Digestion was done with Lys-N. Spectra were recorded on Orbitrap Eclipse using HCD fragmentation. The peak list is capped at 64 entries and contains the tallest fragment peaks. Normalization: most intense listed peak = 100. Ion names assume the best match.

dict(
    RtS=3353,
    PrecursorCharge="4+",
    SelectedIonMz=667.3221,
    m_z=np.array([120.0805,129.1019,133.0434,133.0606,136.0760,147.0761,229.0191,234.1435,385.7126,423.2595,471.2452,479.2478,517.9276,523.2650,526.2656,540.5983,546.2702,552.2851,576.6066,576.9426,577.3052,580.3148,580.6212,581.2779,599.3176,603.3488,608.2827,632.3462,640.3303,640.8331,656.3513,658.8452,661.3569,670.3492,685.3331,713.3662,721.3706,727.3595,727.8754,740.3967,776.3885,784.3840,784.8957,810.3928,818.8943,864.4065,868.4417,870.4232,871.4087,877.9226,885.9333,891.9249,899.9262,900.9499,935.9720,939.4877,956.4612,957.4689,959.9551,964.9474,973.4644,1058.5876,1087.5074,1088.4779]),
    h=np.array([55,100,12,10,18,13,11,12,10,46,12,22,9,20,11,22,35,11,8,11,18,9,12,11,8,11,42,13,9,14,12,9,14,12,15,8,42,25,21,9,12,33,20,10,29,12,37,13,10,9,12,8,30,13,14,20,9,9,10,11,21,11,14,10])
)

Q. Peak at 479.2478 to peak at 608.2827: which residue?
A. gap=129.0349; residue=glutamate (E); residue mass=129.0426

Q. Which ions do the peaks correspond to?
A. 234.1435 [y2 +KS] | 479.2478 [y5 +SSA] | 608.2827 [y6 +E] | 721.3706 [y7 +L] | 868.4417 [y8 +F] | 939.4877 [y9 +A] | 685.3331 [b6] | 577.3052 [b10(2+)] | 670.3492 [b11(2+) +W] | 727.3595 [b12(2+) +N] | 784.3840 [b13(2+) +N] | 523.2650 [b13(3+)] | 864.4065 [b14(2+) +C(+57.02)] | 576.6066 [b14(3+)] | 899.9262 [b15(2+) +A] | 973.4644 [b16(2+) +F] | 964.9474 [b16-17(2+)] | 471.2452 [int RQW] | 120.0805 [imm. F] | 133.0434 [imm. C(cam)] | 576.9426 [b14(3+)+i]

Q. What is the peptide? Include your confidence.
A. KEQGQNLARQWNNC(+57.02)AFLESSAKS - 99%